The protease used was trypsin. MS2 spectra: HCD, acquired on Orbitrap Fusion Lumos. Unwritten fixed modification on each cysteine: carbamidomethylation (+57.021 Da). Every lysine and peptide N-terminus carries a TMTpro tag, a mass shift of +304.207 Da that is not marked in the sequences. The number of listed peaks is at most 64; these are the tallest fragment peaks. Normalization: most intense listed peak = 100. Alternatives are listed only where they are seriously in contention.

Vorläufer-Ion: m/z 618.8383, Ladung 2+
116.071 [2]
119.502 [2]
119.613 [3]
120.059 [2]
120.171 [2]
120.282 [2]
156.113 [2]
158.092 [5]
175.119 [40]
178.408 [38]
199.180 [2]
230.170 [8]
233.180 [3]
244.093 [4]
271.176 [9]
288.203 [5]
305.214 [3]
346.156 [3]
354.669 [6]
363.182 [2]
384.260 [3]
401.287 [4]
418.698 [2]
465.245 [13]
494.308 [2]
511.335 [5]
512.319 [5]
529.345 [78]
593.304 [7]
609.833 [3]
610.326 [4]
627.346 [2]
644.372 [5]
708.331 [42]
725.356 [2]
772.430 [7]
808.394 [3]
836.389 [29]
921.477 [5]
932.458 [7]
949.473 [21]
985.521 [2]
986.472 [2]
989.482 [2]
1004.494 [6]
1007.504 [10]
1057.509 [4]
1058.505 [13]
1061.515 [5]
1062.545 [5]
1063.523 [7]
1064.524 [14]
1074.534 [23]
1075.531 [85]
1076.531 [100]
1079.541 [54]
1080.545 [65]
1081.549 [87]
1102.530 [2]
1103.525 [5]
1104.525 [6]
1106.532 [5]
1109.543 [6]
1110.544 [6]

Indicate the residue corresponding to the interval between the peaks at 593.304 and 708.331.
Observed 115.027, residue mass 115.027, matched to aspartate (D).

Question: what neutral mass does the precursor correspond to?
1235.662 Da, the result of (m/z minus 1.00728) times 2.

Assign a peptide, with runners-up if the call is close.
CQDQLLR
Conf.: confident
Other contenders: none in contention

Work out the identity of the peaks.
{"y1 +R": 175.12, "y2 +L": 288.20, "y3 +L": 401.29, "y4 +Q": 529.35, "y5 +D": 644.37, "y6 +Q": 772.43, "b1 +C": 465.25, "b2 +Q": 593.30, "b3 +D": 708.33, "b4 +Q": 836.39, "b5 +L": 949.47, "y1-NH3": 158.09, "y2-NH3": 271.18, "y3-NH3": 384.26, "y4-H2O": 511.34, "y4-NH3": 512.32, "y5-NH3": 627.35, "a4": 808.39, "a5": 921.48, "precursor-H2O²⁺": 609.83, "precursor-NH3²⁺": 610.33, "intact tag": 305.21}

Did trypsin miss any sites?
The peptide contains none.

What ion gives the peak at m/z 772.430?
m/z 772.430 is labelled y6, which refers to the last 6 residues (QDQLLR), charge 1+.

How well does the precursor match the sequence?
We calculate m/z 618.8381, so the error is +0.3 ppm.

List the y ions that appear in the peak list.
y1, y2, y3, y4, y5 and y6.